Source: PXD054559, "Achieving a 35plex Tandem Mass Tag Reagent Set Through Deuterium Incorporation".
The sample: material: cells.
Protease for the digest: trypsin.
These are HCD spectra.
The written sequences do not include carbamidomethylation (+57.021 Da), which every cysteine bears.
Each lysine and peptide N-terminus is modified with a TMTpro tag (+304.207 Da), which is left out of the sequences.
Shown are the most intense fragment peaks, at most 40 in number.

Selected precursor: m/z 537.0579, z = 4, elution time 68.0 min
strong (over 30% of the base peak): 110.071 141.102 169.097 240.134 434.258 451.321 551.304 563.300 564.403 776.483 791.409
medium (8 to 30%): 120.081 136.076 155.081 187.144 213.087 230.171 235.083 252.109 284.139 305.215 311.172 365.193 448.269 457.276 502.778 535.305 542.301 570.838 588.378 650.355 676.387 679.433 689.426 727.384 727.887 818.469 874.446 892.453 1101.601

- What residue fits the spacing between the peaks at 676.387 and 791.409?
  The separation is 115.022, consistent with aspartate (D) at residue mass 115.027.

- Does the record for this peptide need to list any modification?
  No, none.

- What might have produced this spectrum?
  1. EELDTLLNHPDIK	0.99

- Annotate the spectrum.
  immonium H 110.071
PD internal 213.087
NH internal 252.109
whole tag 305.215
LNH internal 365.193
b1 434.258
y5-H2O++ 448.269
y1 451.321
y5++ 457.276
a2 535.305
b2 563.300
y2 564.403
y7++ 570.838
b3 676.387
y3 679.433
y4 776.483
b4 791.409
b5-H2O 874.446
b5 892.453